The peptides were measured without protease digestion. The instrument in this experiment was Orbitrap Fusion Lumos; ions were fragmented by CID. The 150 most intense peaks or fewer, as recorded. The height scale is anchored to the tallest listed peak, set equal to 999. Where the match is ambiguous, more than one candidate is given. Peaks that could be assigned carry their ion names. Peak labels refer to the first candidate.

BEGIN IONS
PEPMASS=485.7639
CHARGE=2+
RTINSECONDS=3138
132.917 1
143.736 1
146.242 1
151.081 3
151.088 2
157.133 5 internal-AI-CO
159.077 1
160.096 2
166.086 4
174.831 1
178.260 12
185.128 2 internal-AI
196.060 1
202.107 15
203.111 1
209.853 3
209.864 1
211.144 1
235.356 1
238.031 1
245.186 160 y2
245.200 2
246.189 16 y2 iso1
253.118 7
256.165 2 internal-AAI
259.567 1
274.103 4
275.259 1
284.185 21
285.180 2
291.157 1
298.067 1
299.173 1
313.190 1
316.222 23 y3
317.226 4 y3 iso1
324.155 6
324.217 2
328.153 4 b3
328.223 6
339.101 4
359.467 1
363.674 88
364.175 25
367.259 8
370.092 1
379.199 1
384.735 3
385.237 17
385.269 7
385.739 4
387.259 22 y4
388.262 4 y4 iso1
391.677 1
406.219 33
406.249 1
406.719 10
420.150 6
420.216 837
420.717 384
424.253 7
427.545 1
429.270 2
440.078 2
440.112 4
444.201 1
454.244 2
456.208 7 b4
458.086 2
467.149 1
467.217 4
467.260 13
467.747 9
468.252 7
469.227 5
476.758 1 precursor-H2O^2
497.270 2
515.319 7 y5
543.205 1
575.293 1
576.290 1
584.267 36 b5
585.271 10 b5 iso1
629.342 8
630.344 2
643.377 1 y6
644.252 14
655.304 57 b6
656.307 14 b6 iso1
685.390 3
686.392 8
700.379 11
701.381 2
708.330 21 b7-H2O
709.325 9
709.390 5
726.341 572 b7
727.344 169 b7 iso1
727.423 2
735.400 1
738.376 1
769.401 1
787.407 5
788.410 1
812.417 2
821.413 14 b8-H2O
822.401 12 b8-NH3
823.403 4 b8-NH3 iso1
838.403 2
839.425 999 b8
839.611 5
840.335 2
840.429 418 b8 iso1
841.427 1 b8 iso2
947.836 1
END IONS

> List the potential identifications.
TPEQQAAIL
Assignment confidence: very high

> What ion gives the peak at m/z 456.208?
The peak at m/z 456.208 comes from b4, that is, the first 4 residues (TPEQ), charge 1+.

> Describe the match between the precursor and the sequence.
Theoretical m/z = 485.7638, thus error = +0.1 ppm.